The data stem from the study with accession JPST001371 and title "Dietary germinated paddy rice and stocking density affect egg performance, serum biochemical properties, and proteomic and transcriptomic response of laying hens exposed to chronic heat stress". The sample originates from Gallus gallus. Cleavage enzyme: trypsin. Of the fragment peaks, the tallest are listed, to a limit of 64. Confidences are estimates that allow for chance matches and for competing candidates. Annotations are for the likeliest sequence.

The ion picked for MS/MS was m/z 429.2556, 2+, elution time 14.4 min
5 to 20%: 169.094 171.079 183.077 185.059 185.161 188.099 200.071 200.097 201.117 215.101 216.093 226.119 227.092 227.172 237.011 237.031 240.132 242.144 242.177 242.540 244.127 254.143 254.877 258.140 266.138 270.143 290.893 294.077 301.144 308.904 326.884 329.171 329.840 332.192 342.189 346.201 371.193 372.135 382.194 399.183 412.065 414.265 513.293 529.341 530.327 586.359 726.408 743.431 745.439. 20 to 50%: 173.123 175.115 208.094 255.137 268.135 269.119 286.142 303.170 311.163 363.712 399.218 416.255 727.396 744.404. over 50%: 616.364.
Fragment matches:
- 175.115: y1 +R
- 303.170: y2 +Q
- 416.255: y3 +L
- 616.364: y5 +SL
- 242.144: b2 +LQ
- 329.171: b3 +S
- 286.142: y2-NH3
- 726.408: y6-H2O
- 727.396: y6-NH3
- 363.712: y6-H2O^2
- 311.163: b3-H2O
Peptide call: LQSLLQR
Posterior probability: 99%
Modifications: none; Chemical formula: C37H68N12O11; Theoretical neutral mass: 856.5131 Da; Share of listed intensity explained: 34%; Bonds covered: 5 of 6; Protein: Alpha-2-macroglobulin-like protein 1 (A2ML4, A0A8V1A5K3); Residues: 1167-1173